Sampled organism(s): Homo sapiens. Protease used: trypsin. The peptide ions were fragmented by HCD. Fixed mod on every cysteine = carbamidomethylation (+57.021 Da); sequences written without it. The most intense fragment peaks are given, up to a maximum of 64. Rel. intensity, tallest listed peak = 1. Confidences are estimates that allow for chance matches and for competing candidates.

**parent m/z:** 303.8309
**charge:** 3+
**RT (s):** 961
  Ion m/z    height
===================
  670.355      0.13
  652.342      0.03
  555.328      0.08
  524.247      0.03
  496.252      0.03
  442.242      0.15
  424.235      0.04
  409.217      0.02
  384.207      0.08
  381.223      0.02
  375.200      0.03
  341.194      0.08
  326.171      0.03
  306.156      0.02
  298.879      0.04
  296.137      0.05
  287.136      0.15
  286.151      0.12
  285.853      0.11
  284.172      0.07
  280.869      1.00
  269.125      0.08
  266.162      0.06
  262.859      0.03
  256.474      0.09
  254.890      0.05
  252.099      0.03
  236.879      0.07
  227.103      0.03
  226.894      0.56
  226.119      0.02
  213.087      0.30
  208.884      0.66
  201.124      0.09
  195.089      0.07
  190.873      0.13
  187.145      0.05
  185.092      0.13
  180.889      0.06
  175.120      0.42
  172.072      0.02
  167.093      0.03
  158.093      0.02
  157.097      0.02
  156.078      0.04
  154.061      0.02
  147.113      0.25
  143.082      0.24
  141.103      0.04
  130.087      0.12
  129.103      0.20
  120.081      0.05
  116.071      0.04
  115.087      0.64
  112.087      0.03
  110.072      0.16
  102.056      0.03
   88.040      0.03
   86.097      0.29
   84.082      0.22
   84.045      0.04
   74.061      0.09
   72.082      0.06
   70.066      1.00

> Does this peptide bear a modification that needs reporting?
No modification to report.

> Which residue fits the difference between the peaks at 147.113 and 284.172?
The spacing comes out at 137.059. That corresponds to histidine (H), residue mass 137.059.

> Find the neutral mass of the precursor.
Result 908.471 Da; calc: (m/z − 1.00728) × 3.

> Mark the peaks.
  70.066 P immonium
  74.061 y1++
  84.082 K-NH3 immonium
  86.097 L/I immonium
  88.040 D immonium
  110.072 H immonium
  115.087 a2
  129.103 y1-H2O
  130.087 y1-NH3
  143.082 b2
  147.113 y1
  256.474 y7+++
  266.162 y2-H2O
  284.172 y2
  296.137 int. TGH
  326.171 int. PDI
  341.194 y3
  375.200 y7-H2O++
  384.207 y7++
  409.217 int. ITGH
  424.235 y4-H2O
  442.242 y4
  555.328 y5
  652.342 y6-H2O
  670.355 y6

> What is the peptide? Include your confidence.
AAPDITGHK (99%)